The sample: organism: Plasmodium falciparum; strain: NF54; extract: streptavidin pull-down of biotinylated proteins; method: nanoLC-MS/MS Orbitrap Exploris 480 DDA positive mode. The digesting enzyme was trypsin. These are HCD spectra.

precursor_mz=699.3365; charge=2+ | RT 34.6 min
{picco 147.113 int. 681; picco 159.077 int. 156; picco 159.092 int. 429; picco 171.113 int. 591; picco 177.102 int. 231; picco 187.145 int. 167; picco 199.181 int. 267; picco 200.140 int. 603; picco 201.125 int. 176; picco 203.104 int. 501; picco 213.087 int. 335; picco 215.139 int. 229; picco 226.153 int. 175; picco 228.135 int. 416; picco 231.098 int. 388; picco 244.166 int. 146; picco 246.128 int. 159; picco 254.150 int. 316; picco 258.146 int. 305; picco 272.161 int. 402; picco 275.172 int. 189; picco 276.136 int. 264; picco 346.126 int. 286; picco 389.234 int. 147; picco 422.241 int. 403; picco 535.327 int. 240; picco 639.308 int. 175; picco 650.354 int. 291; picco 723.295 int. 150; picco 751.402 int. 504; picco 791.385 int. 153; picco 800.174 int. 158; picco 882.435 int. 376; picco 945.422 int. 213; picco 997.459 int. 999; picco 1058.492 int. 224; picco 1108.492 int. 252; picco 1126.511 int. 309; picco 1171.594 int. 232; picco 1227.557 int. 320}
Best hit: GLTEDMTDLFQK
Conf.: firm, 99%
PTMs: none | Formula: C60H96N14O22S | Mass error: +2.9 ppm | Intensity explained: 68% | Cleavages seen: 10 of 11 | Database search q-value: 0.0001 | Stretches of unproven order: G1-L2
Marked peaks:
{picco 147.113 int. 681 = y1; picco 159.077 int. 156 = none; picco 159.092 int. 429 = none; picco 171.113 int. 591 = b2; picco 177.102 int. 231 = none; picco 187.145 int. 167 = int(LT-CO); picco 199.181 int. 267 = none; picco 200.140 int. 603 = none; picco 201.125 int. 176 = none; picco 203.104 int. 501 = int(TE-CO); picco 213.087 int. 335 = int(TE-H2O); picco 215.139 int. 229 = int(LT); picco 226.153 int. 175 = none; picco 228.135 int. 416 = none; picco 231.098 int. 388 = int(TE); picco 244.166 int. 146 = a3; picco 246.128 int. 159 = none; picco 254.150 int. 316 = b3-H2O; picco 258.146 int. 305 = y2-NH3; picco 272.161 int. 402 = b3; picco 275.172 int. 189 = y2; picco 276.136 int. 264 = int(FQ); picco 346.126 int. 286 = int(TED); picco 389.234 int. 147 = none; picco 422.241 int. 403 = y3; picco 535.327 int. 240 = y4; picco 639.308 int. 175 = none; picco 650.354 int. 291 = y5; picco 723.295 int. 150 = none; picco 751.402 int. 504 = y6; picco 791.385 int. 153 = none; picco 800.174 int. 158 = none; picco 882.435 int. 376 = y7; picco 945.422 int. 213 = none; picco 997.459 int. 999 = y8; picco 1058.492 int. 224 = none; picco 1108.492 int. 252 = y9-H2O; picco 1126.511 int. 309 = y9; picco 1171.594 int. 232 = none; picco 1227.557 int. 320 = y10}